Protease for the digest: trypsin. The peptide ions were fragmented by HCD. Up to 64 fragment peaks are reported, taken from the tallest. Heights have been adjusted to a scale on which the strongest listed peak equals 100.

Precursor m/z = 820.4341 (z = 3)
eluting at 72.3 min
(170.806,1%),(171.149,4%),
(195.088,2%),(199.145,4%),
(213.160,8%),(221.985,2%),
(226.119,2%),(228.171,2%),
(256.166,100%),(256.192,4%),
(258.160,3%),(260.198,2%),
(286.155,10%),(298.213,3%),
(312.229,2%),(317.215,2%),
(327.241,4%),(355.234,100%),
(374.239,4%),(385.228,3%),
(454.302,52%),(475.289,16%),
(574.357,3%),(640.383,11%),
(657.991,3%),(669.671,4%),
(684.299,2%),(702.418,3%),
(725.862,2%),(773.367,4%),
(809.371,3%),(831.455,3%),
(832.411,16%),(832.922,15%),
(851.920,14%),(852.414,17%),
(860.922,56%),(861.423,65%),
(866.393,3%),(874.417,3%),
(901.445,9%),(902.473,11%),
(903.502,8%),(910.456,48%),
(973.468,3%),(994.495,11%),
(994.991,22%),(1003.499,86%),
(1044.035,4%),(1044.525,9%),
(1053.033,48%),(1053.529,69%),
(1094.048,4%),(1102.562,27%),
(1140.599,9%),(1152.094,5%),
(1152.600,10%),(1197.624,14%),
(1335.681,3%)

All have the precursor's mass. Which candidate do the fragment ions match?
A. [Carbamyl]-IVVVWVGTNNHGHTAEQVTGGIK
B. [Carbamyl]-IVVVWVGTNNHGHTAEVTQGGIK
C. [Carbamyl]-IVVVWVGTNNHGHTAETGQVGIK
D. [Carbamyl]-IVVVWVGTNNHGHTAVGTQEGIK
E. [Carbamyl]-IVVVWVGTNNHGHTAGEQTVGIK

Option A.

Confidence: almost certain
Ions assigned: 171.15 VV-CO internal, 195.09 HG internal, 199.15 VV internal, 228.17 a2, 256.17 b2, 258.16 VW-CO internal, 260.20 y2, 286.16 VW internal, 298.21 VVV internal, 317.22 y3, 327.24 a3, 355.23 b3, 374.24 y4, 454.30 b4, 475.29 y5, 574.36 y6, 640.38 b5, 702.42 y7, 773.37 y15-NH3^2, 831.46 y8, 832.41 y16^2, 851.92 y17-H2O^2, 852.41 y17-NH3^2, 860.92 y17^2, 861.42 y17^2 13C, 901.45 y18-H2O^2, 910.46 y18^2, 994.50 y19-H2O^2, 994.99 y19-NH3^2, 1003.50 y19^2, 1044.04 y20-H2O^2, 1044.53 y20-NH3^2, 1053.03 y20^2, 1053.53 y20^2 13C, 1094.05 y21-NH3^2, 1102.56 y21^2, 1140.60 y11, 1152.09 y22^2, 1152.60 y22^2 13C, 1197.62 y12